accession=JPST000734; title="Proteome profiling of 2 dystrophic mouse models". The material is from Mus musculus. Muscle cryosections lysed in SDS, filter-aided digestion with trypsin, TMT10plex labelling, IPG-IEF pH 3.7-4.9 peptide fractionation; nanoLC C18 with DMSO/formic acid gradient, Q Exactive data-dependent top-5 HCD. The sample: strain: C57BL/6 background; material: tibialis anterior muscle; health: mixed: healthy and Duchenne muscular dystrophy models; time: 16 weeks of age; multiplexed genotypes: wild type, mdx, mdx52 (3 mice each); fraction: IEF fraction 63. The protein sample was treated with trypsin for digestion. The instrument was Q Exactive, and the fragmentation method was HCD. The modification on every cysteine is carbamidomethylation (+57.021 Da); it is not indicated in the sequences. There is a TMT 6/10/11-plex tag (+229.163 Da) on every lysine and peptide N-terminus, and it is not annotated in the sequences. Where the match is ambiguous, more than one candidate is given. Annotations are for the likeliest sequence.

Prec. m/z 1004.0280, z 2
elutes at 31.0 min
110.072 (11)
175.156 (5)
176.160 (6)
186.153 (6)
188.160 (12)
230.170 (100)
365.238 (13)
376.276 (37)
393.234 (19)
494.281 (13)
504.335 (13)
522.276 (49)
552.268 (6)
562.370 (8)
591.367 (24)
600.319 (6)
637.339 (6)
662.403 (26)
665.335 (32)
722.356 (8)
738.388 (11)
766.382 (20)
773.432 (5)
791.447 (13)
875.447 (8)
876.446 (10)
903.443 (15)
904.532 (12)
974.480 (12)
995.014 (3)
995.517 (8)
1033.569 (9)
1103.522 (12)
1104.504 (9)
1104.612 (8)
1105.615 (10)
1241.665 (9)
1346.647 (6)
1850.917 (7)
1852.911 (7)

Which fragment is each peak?
| m/z | ion |
|---|---|
| 376.276 | y1 |
| 504.335 | y2 |
| 591.367 | y3 |
| 662.403 | y4 |
| 791.447 | y5 |
| 904.532 | y6 |
| 1033.569 | y7 |
| 1104.612 | y8 |
| 1241.665 | y9 |
| 393.234 | b1 |
| 522.276 | b2 |
| 665.335 | b3 |
| 766.382 | b4 |
| 903.443 | b5 |
| 974.480 | b6 |
| 1103.522 | b7 |
| 552.268 | b7++ |
| 773.432 | y5-H2O |
| 365.238 | a1 |
| 494.281 | a2 |
| 637.339 | a3 |
| 738.388 | a4 |
| 875.447 | a5 |
| 995.014 | precursor-H2O++ |
| 995.517 | precursor-NH3++ |
| 110.072 | imm(H) |
| 230.170 | whole tag |
| 1105.615 | y8 iso1 |

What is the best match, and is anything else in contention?
YEE[Methyl]THAELEASQK
Est. probability: 90%

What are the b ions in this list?
b1, b2, b3, b4, b5, b6 and b7.

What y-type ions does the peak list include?
y1, y2, y3, y4, y5, y6, y7, y8 and y9.

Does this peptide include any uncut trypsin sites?
None present.

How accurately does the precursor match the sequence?
The calculated value is m/z 1004.0254, and the resulting error is +2.6 ppm.